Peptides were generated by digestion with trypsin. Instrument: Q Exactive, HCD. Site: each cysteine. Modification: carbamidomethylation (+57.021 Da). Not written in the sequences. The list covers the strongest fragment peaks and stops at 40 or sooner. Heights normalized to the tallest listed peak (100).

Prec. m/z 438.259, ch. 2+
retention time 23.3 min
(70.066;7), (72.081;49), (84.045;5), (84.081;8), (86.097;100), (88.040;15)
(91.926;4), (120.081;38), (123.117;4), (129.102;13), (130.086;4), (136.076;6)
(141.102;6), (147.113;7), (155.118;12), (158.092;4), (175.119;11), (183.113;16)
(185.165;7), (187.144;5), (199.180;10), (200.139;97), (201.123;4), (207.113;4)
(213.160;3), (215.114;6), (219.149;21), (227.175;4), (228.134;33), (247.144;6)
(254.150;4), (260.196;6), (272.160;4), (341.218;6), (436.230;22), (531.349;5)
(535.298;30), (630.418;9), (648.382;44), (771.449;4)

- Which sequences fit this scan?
  1. NIIVGFGR (95%)

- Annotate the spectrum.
  imm. V 72.081, imm. L/I 86.097, imm. F 120.081, y1-NH3 158.092, y1 175.119, internal-IV-CO 185.165, internal-II-CO 199.180, a2 200.139, internal-IV 213.160, y2-NH3 215.114, internal-II 227.175, b2 228.134, b3 341.218, y4 436.230, y5 535.298, y6 648.382

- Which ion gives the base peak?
  It is imm. L/I at m/z 86.097: the immonium ion of leucine or isoleucine.

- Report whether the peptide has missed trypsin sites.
  No missed cleavages.